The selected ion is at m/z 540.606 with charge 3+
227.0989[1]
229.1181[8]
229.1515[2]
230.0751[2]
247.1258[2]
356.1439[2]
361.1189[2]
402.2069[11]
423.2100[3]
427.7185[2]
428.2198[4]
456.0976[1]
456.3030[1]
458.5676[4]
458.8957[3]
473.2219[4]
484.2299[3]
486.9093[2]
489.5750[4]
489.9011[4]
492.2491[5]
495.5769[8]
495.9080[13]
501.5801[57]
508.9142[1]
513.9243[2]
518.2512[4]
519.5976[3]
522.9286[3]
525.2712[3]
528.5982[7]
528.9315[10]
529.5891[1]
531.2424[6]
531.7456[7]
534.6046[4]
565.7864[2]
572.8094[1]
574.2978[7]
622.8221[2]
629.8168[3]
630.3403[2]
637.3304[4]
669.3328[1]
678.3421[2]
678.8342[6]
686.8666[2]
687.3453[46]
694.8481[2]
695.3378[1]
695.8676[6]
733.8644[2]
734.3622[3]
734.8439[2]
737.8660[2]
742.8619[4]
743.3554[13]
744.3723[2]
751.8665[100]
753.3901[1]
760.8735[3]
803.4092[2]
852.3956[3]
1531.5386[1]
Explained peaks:
229.12 y2-18
230.08 b2
247.13 y2
356.14 internal PEE
361.12 b3
473.22 y4
534.60 p-18^3
565.79 b10-17^2
574.30 b10^2
622.82 b11^2
630.34 y11^2
678.34 b12-18^2
678.83 b12-17^2
686.87 y12-18^2
687.35 b12^2
695.87 y12^2
742.86 b13-18^2
743.36 b13-17^2
744.37 b6
751.87 b13^2
753.39 y13^2
Match: NDMKVRKSSTPEEV (99%)
PTMs: none; Molecular formula: C66H114N20O25S; Calculated mass: 1618.7985 Da; Intensity explained: 52%; Bond coverage: 8 of 13; Taxon: Homo sapiens; Precursor neutral mass: 1618.796 Da; Residues the ladder does not order: K4-R6, K7-T10

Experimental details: Sample species: Homo sapiens. The sample: material: peripheral blood mononuclear cells; clinical group: acute myeloid leukemia; extract: HLA-bound peptides (immunoprecipitation). Was there a digestion step? No, the peptides were measured without protease treatment. Fragmentation = CID.